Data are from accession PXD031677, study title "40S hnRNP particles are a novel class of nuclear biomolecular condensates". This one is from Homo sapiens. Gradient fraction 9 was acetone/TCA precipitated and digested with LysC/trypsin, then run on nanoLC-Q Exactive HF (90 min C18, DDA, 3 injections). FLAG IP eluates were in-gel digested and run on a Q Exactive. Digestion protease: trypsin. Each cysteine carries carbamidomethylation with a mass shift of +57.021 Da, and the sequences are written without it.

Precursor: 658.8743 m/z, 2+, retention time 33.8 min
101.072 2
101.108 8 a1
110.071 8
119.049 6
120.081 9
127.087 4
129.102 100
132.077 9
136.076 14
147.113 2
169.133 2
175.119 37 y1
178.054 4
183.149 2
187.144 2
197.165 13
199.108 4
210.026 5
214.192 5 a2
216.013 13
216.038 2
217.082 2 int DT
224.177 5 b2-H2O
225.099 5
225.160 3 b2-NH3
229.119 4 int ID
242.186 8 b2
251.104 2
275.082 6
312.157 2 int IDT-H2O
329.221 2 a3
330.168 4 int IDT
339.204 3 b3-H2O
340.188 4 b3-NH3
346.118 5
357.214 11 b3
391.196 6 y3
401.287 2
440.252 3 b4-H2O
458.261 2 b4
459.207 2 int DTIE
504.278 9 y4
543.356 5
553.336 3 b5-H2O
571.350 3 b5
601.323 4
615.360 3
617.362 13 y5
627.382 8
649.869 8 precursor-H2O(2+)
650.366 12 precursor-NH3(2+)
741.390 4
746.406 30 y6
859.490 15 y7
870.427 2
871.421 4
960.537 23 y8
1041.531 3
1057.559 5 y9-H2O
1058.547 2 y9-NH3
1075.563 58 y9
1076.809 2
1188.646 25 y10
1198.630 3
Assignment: KIDTIEIITDR
How sure: 99%
Modified residues: none | Error: -0.5 ppm | Intensity explained: 55% | Bonds covered: 9 of 10 | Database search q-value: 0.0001 | Protein: Heterogeneous nuclear ribonucleoproteins A2/B1 (HNRNPA2B1, P22626) | Measured neutral mass: 1315.734 Da | Peptide ends: one end was not made by the enzyme